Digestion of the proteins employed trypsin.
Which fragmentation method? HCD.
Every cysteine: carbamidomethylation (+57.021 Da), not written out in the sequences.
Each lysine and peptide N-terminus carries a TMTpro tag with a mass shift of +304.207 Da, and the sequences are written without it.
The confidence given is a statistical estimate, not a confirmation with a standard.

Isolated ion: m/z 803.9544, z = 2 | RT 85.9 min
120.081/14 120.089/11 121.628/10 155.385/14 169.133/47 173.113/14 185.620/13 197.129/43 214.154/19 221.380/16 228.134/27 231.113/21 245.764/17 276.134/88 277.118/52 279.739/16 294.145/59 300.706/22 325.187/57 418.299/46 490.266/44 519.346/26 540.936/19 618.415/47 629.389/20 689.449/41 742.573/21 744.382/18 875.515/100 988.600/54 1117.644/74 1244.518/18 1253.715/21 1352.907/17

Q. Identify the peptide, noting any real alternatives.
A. LTVADALEPVQF
Conf.: 0.99

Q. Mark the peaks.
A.
120.081,immonium F
169.133,int PV-CO
197.129,int PV
228.134,int VQ
276.134,y2-H2O
277.118,y2-NH3
294.145,y2
325.187,int PVQ
418.299,b1
490.266,y4
519.346,b2
618.415,b3
689.449,b4
875.515,b6
988.600,b7
1117.644,b8

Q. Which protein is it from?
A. cAMP-dependent protein kinase type I-beta regulatory subunit (Prkar1b, P12849), residues 265 to 276 (other genes whose proteins hold it: 1).

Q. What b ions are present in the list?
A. b1, b2, b3, b4, b6, b7 and b8.

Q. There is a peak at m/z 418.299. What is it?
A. m/z 418.299, ion b1, the first residue (L), charge 1+.

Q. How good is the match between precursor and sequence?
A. Theory gives m/z 803.9542; the error is then +0.2 ppm.